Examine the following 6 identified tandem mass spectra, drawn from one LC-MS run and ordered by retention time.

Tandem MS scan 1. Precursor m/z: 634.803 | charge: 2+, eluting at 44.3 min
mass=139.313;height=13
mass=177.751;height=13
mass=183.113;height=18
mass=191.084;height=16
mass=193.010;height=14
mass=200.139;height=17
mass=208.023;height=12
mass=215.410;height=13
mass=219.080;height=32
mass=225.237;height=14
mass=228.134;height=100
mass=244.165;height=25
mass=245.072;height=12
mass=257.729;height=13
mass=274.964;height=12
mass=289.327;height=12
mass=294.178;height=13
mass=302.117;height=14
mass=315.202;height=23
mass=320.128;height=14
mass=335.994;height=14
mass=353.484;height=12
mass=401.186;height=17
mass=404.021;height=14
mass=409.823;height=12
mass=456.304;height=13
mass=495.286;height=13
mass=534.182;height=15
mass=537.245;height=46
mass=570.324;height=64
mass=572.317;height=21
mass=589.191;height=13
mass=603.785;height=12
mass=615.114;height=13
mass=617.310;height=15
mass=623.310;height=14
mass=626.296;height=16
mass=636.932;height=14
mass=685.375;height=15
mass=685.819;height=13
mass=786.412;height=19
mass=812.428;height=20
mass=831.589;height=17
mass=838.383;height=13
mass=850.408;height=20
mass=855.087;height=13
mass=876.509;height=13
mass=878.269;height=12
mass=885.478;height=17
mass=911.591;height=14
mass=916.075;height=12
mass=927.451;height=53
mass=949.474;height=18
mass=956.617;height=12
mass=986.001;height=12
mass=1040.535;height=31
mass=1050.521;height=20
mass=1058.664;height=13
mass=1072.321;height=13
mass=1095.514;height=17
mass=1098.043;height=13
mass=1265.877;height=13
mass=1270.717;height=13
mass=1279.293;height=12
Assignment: M(ox)ATVDVVGSAM(ox)R (0.90)
Protein: SAM domain-containing protein (CHLRE_10g419950v5, A0A2K3D937); Position in protein: 391-402
Peaks accounted for:
| m/z | ion |
|---|---|
| 537.245 | y5 |
| 219.080 | b2 |
| 572.317 | y6-CH4SO |
| 850.408 | y8 |
| 1050.521 | y10 |
| 786.412 | y8-CH4SO |
| 949.474 | y9 |
| 401.186 | b4-H2O |
| 885.478 | y9-CH4SO |
| 191.084 | a2 |
| 320.128 | b3 |
| 302.117 | b3-H2O |

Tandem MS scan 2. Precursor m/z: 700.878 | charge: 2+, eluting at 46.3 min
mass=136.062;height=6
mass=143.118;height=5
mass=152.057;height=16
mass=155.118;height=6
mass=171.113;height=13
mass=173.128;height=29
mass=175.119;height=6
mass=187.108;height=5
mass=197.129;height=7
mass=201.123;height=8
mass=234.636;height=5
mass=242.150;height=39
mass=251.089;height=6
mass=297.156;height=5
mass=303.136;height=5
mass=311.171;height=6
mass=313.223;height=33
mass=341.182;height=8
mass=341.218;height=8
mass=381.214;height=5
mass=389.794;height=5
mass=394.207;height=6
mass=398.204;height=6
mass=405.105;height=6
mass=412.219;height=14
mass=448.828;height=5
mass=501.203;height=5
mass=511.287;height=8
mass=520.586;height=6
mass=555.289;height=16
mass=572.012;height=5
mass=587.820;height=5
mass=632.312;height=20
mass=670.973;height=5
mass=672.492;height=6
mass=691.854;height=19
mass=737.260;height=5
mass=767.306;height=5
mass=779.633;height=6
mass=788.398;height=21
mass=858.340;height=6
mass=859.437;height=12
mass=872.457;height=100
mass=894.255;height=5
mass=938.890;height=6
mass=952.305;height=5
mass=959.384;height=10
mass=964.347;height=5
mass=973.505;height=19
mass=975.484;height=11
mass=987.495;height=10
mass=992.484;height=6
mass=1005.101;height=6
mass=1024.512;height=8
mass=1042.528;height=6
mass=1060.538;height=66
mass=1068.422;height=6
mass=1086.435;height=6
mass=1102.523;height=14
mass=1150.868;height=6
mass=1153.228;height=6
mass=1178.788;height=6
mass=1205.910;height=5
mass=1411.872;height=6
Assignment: IGAVSTPTANVSQR (0.90)
Protein: RNA helicase (CHLRE_03g158750v5, A0A2K3DW82); Position in protein: 331-344
Peaks accounted for:
| m/z | ion |
|---|---|
| 872.457 | y8 |
| 1060.538 | y10 |
| 242.150 | b3 |
| 313.223 | a4 |
| 973.505 | y9 |
| 171.113 | b2 |
| 341.218 | b4 |
| 511.287 | b6-H2O |
| 175.119 | y1 |
| 1042.528 | y10-H2O |
| 143.118 | a2 |

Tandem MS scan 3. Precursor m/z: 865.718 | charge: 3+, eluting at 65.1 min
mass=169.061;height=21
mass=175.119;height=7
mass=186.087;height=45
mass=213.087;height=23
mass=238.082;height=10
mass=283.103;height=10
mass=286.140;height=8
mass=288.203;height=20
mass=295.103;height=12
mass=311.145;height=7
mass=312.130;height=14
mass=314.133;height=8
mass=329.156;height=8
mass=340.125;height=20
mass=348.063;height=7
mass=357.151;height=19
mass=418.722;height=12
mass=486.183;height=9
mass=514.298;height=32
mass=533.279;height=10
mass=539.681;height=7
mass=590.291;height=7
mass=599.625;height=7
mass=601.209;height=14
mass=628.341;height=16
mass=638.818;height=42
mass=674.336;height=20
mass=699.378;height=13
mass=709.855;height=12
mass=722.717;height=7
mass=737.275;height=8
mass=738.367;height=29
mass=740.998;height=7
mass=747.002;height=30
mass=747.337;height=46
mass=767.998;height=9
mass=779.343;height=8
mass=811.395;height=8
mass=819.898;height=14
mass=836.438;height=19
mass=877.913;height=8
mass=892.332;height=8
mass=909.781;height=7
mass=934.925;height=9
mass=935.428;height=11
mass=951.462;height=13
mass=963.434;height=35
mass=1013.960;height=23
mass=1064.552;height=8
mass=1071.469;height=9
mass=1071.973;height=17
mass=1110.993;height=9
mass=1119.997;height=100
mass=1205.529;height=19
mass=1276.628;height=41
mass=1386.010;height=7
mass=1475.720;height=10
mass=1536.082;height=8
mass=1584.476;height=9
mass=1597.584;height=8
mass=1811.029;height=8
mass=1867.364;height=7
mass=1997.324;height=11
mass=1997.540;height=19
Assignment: GQGNPDTGDDYGAAPDLDHANPELR (0.99)
Protein: Alpha-amylase (CHLRE_08g385500v5, A0A2K3DID5); Position in protein: 129-153
Peaks accounted for:
| m/z | ion |
|---|---|
| 1119.997 | y21(2+) |
| 186.087 | b2 |
| 638.818 | y11(2+) |
| 1276.628 | y11 |
| 963.434 | y18(2+) |
| 514.298 | y4 |
| 738.367 | y14(2+) |
| 1013.960 | y19(2+) |
| 213.087 | int. PD |
| 169.061 | b2-NH3 |
| 674.336 | y12(2+) |
| 340.125 | b4-NH3 |
| 288.203 | y2 |
| 836.438 | y7 |
| 1205.529 | y23(2+) |
| 357.151 | b4 |
| 1071.973 | y20(2+) isotope |
| 628.341 | y5 |
| 819.898 | y15(2+) |
| 601.209 | int. PDTGDD |
| 951.462 | y8 |
| 699.378 | y6 |
| 709.855 | y13(2+) |
| 418.722 | y7(2+) |
| 935.428 | y17(2+) isotope |
| 1475.720 | y14 |
| 1110.993 | y21-H2O(2+) |
| 1071.469 | y20(2+) |
| 486.183 | int. PDTGD |
| 934.925 | y17(2+) |
| 314.133 | int. PDT |
| 329.156 | a4 |
| 1064.552 | y9 |
| 175.119 | y1 |
| 590.291 | y10(2+) |

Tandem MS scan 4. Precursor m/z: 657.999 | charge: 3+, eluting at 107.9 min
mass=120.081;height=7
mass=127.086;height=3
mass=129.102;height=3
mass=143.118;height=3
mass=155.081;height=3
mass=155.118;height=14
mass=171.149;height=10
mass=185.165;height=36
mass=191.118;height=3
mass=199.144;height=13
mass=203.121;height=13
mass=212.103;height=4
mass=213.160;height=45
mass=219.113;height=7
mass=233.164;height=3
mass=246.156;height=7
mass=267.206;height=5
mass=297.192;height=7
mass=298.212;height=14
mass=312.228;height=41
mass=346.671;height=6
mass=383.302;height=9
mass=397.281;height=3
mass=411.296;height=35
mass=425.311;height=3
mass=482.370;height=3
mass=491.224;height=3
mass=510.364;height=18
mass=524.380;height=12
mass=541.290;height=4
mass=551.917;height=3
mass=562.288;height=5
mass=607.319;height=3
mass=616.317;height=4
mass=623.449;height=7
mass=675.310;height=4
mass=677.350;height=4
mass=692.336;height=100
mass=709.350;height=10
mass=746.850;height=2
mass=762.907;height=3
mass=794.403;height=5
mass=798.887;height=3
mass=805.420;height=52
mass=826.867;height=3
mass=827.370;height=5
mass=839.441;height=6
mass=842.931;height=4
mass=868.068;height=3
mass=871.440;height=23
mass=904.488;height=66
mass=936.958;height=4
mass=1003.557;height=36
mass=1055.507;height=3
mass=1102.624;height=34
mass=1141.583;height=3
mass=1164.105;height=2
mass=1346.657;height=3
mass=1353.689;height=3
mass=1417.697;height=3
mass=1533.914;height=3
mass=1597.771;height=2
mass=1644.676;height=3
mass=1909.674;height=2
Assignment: VMGPGIADLFM(ox)RPYNFK (0.90)
Peaks accounted for:
| m/z | ion |
|---|---|
| 871.440 | y15(2+) |
| 203.121 | a2 |
| 709.350 | y11(2+) |
| 120.081 | immonium F |
| 839.441 | y15-CH4SO(2+) |
| 794.403 | y13(2+) |
| 562.288 | y14(3+) |
| 677.350 | y11-CH4SO(2+) |
| 842.931 | y14(2+) |
| 616.317 | y9(2+) |
| 212.103 | int. GPG |
| 936.958 | y16(2+) |
| 1417.697 | y11 |
| 129.102 | y1-H2O |
| 1353.689 | y11-CH4SO |
| 1346.657 | y10 |

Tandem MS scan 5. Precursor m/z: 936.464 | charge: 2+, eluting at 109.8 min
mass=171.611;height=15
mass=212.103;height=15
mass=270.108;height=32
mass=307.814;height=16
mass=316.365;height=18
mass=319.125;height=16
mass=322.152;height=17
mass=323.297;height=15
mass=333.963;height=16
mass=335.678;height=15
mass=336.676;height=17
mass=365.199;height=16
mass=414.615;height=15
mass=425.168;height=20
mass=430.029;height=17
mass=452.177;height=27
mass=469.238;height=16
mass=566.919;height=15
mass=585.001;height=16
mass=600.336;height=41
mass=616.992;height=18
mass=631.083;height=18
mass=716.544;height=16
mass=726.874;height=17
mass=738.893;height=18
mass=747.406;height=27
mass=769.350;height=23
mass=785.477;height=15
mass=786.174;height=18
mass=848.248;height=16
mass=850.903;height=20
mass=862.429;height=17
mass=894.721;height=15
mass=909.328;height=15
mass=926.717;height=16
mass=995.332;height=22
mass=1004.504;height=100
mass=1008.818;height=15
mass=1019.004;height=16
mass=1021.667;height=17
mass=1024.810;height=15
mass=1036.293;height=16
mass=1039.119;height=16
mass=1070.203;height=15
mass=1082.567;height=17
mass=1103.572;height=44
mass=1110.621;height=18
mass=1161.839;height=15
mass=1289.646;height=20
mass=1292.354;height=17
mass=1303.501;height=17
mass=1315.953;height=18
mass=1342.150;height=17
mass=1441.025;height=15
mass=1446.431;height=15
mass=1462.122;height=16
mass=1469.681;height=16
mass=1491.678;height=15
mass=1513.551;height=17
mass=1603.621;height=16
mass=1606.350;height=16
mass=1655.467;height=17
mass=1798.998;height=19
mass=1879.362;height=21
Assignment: IEGPDAWVAADFPNLEK (0.90)
Protein: TauD/TfdA-like domain-containing protein (CHLRE_13g569500v5, A0A2K3CZK2); Position in protein: 20-36
Peaks accounted for:
| m/z | ion |
|---|---|
| 1004.504 | y9 |
| 1103.572 | y10 |
| 600.336 | y5 |
| 270.108 | int. GPD |
| 747.406 | y6 |
| 769.350 | b7 |
| 1289.646 | y11 |
| 862.429 | y7 |

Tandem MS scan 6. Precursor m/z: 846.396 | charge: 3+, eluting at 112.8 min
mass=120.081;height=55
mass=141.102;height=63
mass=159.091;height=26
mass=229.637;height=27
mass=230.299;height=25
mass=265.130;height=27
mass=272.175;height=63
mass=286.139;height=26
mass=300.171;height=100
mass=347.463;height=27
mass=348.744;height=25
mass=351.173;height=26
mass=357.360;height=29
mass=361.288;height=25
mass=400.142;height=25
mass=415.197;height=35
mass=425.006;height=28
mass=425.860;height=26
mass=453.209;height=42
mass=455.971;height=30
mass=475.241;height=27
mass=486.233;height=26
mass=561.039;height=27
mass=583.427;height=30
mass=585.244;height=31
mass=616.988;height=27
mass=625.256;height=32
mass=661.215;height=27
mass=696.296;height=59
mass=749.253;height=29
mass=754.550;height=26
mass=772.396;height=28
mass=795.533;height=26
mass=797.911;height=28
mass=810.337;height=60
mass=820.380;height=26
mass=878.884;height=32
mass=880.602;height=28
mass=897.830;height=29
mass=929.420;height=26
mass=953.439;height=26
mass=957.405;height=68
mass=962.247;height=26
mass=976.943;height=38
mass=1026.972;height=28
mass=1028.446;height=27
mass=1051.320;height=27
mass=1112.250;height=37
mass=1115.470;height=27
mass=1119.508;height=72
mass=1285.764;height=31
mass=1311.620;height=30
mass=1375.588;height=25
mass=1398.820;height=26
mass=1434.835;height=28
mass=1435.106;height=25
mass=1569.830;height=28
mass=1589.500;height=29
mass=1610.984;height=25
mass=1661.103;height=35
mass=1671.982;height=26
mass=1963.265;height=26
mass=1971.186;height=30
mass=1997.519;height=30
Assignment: LWDAVPVHEFDLSAFNAGDYDR (0.99)
Protein: Alpha-1,4 glucan phosphorylase (PHOA, Q2VA40); Position in protein: 276-297
Peaks accounted for:
| m/z | ion |
|---|---|
| 300.171 | b2 |
| 1119.508 | y20(2+) |
| 957.405 | y8 |
| 272.175 | a2 |
| 810.337 | y7 |
| 696.296 | y6 |
| 120.081 | immonium F |
| 453.209 | y3 |
| 976.943 | y17(2+) |
| 415.197 | b3 |
| 878.884 | y15(2+) |
| 625.256 | y5 |
| 1028.446 | y9 |
| 1115.470 | y10 |
| 159.091 | immonium W |
| 486.233 | b4 |
| 286.139 | int. DAV |

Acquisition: The sample was taken from Chlamydomonas reinhardtii. Soluble secretome of mating Chlamydomonas reinhardtii gametes (plus and minus mixed) was analysed to find proteases and cleaved extracellular matrix proteins such as pherophorins. Proteins were fractionated by SDS-PAGE gel slices and identified by LC-MS/MS. Runs are replicate secretome preparations without a comparison between conditions. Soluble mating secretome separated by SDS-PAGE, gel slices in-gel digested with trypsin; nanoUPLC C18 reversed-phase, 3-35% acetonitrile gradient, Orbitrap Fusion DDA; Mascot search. Recorded for this sample: material: soluble secretome of mating gametes; extract: SDS-PAGE gel slice, tryptic digest. Digested with trypsin. Instrument | Orbitrap Fusion.